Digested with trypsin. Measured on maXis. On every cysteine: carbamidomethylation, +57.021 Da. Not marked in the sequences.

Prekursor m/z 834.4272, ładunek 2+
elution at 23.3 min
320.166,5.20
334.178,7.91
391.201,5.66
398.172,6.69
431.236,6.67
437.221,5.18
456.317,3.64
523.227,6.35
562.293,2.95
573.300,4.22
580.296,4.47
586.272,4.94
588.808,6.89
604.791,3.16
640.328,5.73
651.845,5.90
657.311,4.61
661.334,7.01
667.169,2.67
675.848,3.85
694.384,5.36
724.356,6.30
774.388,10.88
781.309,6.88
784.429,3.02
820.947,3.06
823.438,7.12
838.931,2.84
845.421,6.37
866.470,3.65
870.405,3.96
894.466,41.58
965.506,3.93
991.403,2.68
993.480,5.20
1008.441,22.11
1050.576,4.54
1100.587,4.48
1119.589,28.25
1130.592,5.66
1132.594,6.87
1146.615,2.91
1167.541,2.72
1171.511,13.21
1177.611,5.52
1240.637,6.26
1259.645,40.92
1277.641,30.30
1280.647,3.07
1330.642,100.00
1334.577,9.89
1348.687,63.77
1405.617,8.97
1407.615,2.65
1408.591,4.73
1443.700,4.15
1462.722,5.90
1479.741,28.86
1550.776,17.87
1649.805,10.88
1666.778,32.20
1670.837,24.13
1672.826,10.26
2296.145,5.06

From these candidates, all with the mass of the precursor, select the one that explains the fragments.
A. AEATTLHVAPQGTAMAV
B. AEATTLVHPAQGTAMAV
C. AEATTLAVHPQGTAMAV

A, sequence AEATTLHVAPQGTAMAV.

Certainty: 0.99
Interpreted peaks: 320.166 (y3); 391.201 (y4); 774.388 (y8); 845.421 (y9); 724.356 (b7); 823.438 (b8); 894.466 (b9); 1119.589 (b11); 588.808 (b12++); 1277.641 (b13); 1348.687 (b14); 1479.741 (b15); 1550.776 (b16); 1177.611 (y12-NH3); 580.296 (b12-NH3++); 1259.645 (b13-H2O); 1462.722 (b15-NH3); 586.272 (internal PQGTAM)